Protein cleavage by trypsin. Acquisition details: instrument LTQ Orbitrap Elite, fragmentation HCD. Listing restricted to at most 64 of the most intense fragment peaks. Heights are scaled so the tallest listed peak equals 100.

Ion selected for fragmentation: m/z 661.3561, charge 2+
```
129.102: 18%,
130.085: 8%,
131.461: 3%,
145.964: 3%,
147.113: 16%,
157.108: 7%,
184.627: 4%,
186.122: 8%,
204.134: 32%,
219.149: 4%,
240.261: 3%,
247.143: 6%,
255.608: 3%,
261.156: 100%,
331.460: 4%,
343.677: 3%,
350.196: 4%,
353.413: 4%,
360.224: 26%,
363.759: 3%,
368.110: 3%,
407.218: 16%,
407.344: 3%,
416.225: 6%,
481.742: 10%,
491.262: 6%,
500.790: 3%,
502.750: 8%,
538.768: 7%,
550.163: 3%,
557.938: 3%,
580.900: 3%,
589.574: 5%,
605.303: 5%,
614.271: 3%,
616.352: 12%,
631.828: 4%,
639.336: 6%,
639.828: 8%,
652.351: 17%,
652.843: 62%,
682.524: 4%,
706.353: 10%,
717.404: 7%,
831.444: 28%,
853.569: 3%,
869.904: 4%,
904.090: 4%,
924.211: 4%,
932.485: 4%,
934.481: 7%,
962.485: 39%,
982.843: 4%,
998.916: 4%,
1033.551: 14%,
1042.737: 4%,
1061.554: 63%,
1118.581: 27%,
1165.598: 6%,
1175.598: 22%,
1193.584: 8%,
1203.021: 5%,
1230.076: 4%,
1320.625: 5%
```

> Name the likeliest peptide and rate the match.
RFVNVTNMVGGK (confidence 0.99)

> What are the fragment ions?
261.16 is y3; 1061.55 is b9; 652.84 is precursor-NH3++; 962.49 is b8; 204.13 is y2; 831.44 is b7; 1118.58 is b10; 360.22 is y4; 1175.60 is b11; 129.10 is y1-H2O; 652.35 is precursor-H2O++; 147.11 is y1; 407.22 is b7-H2O++; 616.35 is b5; 481.74 is b8++; 706.35 is y7; 130.09 is y1-NH3; 186.12 is y2-H2O; 717.40 is b6; 416.23 is b7++; 247.14 is int. FV; 491.26 is y5; 1165.60 is y11; 605.30 is y6; 350.20 is b6-H2O++; 219.15 is int. FV-CO

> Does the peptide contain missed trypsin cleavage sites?
1, on the C-terminal side of R1.

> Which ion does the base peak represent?
Ion y3 is the peak at m/z 261.156: the last 3 residues (GGK), charge 1+.

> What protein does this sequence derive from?
Small ribosomal subunit protein eS30A (rps3001, P0CT62), residues 43 to 54.